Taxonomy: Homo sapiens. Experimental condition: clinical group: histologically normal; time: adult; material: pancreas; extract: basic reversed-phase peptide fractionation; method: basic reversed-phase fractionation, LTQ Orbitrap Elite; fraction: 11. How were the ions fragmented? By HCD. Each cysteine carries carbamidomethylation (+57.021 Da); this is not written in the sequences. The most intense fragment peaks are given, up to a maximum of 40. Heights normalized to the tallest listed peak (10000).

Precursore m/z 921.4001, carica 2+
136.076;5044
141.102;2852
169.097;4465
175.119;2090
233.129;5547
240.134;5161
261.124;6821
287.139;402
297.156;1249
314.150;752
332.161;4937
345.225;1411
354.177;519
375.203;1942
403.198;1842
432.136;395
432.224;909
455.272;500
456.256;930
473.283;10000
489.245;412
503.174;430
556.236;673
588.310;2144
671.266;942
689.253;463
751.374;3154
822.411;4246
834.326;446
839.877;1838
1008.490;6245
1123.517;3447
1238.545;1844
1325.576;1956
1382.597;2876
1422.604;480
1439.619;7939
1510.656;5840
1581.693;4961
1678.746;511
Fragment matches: 175.119: y1 +R; 345.225: y3 +GI; 473.283: y4 +Q; 588.310: y5 +D; 751.374: y6 +Y; 822.411: y7 +A; 1008.490: y8 +W; 1123.517: y9 +D; 1238.545: y10 +D; 1325.576: y11 +S; 1382.597: y12 +G; 1439.619: y13 +G; 1510.656: y14 +A; 1581.693: y15 +A; 1678.746: y16 +P; 839.877: y16^2; 261.124: b2 +YP; 332.161: b3 +A; 403.198: b4 +A; 834.326: b9; 455.272: y4-H2O; 456.256: y4-NH3; 1422.604: y13-NH3; 314.150: b3-H2O; 233.129: a2; 375.203: a4; 141.102: internal PA-CO; 169.097: internal PA; 240.134: internal PAA; 297.156: internal PAAG; 354.177: internal PAAGG; 136.076: imm. Y
Sequence: YPAAGGSDDWAYDQGIR
Reliability: strong, 90%
Mods: none | Chemical formula: C81H112N22O28 | Theoretical neutral mass: 1840.8016 Da | Precursor error: -8.7 ppm | Share of listed intensity explained: 96% | Protein: Carboxypeptidase B (CPB1, P15086) | Location: 356-372